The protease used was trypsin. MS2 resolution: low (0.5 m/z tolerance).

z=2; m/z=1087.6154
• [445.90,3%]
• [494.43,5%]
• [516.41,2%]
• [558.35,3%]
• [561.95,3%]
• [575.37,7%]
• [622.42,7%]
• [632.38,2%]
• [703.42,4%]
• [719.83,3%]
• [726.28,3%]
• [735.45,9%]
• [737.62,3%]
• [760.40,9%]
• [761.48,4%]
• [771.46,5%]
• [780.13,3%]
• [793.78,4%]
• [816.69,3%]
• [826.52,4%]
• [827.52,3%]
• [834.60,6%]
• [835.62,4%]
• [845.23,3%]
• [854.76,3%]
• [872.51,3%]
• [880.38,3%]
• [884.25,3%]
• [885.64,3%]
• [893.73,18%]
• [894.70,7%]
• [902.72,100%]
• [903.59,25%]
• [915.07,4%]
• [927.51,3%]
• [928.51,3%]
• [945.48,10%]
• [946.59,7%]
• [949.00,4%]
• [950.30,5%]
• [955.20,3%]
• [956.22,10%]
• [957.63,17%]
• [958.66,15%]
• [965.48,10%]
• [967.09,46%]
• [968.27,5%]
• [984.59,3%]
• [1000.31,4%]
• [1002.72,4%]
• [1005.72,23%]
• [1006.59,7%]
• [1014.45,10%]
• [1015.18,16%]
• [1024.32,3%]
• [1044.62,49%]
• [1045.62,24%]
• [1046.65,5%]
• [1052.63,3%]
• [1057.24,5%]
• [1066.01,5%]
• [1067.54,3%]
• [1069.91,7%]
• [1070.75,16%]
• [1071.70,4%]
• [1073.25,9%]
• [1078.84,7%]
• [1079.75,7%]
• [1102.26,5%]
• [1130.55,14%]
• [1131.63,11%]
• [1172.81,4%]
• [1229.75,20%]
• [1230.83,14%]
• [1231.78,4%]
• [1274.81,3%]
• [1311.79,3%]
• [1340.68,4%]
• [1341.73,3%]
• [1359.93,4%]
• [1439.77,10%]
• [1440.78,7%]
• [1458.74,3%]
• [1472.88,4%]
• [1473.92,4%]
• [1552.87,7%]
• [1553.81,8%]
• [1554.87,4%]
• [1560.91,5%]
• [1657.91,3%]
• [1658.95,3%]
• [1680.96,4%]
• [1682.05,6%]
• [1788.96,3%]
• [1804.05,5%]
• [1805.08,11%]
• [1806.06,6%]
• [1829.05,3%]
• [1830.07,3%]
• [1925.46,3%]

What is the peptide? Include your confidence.
LEKPFSNEGKPLVIQFTVK
Match probability: 99%
Runners-up: none

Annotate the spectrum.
{"y4": 494.43, "y5": 622.42, "y6": 735.45, "y7": 834.60, "y7 13C": 835.62, "y16-18^2+": 893.73, "y16^2+": 902.72, "b8-18": 927.51, "b8": 945.48, "b8 13C": 946.59, "y17-18^2+": 957.63, "b17^2+": 965.48, "b18-18^2+": 1005.72, "b18^2+": 1014.45, "y9": 1044.62, "y9 13C": 1045.62, "b10": 1130.55, "b10 13C": 1131.63, "y10": 1172.81, "y11": 1229.75, "y11 13C": 1230.83, "b12": 1340.68, "b13": 1439.77, "b13 13C": 1440.78, "y13": 1472.88, "y13 13C": 1473.92, "b14": 1552.87, "b14 13C": 1553.81, "b15": 1680.96, "y16": 1804.05}